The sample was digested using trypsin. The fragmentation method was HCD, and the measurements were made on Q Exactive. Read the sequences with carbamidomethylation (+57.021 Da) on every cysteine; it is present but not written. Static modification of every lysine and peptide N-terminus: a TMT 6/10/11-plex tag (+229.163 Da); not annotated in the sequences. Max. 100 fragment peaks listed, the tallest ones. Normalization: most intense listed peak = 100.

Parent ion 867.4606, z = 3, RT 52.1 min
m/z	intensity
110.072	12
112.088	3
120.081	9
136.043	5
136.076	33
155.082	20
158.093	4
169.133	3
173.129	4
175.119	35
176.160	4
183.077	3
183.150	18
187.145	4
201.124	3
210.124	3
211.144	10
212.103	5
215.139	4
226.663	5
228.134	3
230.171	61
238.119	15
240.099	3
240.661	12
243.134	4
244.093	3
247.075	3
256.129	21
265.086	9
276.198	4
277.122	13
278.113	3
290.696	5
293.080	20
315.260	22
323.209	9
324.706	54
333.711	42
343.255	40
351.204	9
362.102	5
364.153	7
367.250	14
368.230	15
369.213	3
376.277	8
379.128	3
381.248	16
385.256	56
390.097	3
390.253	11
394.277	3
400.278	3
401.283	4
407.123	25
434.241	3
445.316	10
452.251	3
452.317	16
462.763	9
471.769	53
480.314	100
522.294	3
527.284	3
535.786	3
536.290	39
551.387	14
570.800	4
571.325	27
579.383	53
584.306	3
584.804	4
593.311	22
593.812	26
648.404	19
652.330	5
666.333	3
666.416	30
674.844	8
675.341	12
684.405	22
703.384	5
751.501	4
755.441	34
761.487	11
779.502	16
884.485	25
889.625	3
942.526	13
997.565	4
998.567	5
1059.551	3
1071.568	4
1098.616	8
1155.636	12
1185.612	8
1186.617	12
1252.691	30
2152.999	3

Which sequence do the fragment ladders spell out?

The precursor has m/z 867.4606 and charge 3+, which gives a neutral mass of 2599.360 Da.

The y series is read from the C-terminus and starts from water plus a proton (19.018):
y1 175.119: +156.101 = R
y3 385.256: +210.137 = a mass that would fit L/I + P
y(n) 571.325: +186.069 = a mass that would fit W, or A + D, or E + G
y(n) 684.405: +113.080 = L/I
y(n) 755.441: +71.036 = A
y(n) 884.485: +129.044 = E
y(n) 997.565: +113.080 = L/I
y(n) 1098.616: +101.051 = T
y(n) 1155.636: +57.020 = G
y(n) 1252.691: +97.055 = P
Last y -> MH+ (whole peptide): 1347.68 = a gap, left open

b ions read from the N-terminal end; the starting point is a proton (1.007):
b1 343.255: +342.248 = L/I with the terminal +229.16
b2 480.314: +137.059 = H
b3 579.383: +99.069 = V
b4 666.416: +87.033 = S
b5 779.502: +113.086 = L/I
b6 942.526: +163.024 = M(+31.99)
b7 1071.568: +129.042 = E
b8 1185.612: +114.044 = N

Joining the ladders at b 1185.612 and y 1252.691: 163.07 = Y

Reading, N- to C-terminus: LHVSLM[+31.9898]ENYPGTLEAL<gap 186.069><gap 210.137>R (unresolved stretches are given as masses). L stands for leucine or isoleucine, which have the same mass.

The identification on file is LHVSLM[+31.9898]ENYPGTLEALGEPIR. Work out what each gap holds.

GE weighs 186.064, for the gap of 186.069.
PI weighs 210.137, for the gap of 210.137.
Total: 2599.352 Da calculated, 2599.360 Da from the precursor.

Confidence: probable, 90%
Annotation: 110.072: immonium H, 112.088: immonium R-NH3, 136.076: immonium Y, 155.082: int. PG, 158.093: y1-NH3, 173.129: int. SL-CO, 175.119: y1, 183.150: int. PI-CO, 187.145: int. TL-CO, 201.124: int. SL, 211.144: int. PI, 215.139: int. TL, 230.171: tag ion, 238.119: int. PGT-H2O, 240.661: b2++, 243.134: int. LE, 244.093: int. EN, 256.129: int. PGT, 265.086: int. M[+31.9898]E-CO, 277.122: int. LM[+31.9898], 278.113: int. NY, 293.080: int. M[+31.9898]E, 315.260: a1, 324.706: b4-H2O++, 333.711: b4++, 343.255: b1, 364.153: int. SLM[+31.9898], 368.230: y3-NH3, 369.213: int. PGTL, 381.248: b5-H2O++, 385.256: y3, 390.253: b5++, 407.123: int. M[+31.9898]EN, 452.317: a2, 462.763: b6-H2O++, 471.769: b6++, 480.314: b2, 527.284: b7-H2O++, 536.290: b7++, 551.387: a3, 571.325: y5, 579.383: b3, 584.306: b8-H2O++, 584.804: b8-H2O++ isotope, 593.311: b8++, 593.812: b8++ isotope, 648.404: b4-H2O, 666.333: b9-NH3++, 666.416: b4, 674.844: b9++, 675.341: b9++ isotope, 684.405: y6, 751.501: a5, 755.441: y7, 761.487: b5-H2O, 779.502: b5, 884.485: y8, 942.526: b6, 997.565: y9, 998.567: y9 isotope, 1071.568: b7, 1098.616: y10, 1155.636: y11, 1185.612: b8, 1186.617: b8 isotope, 1252.691: y12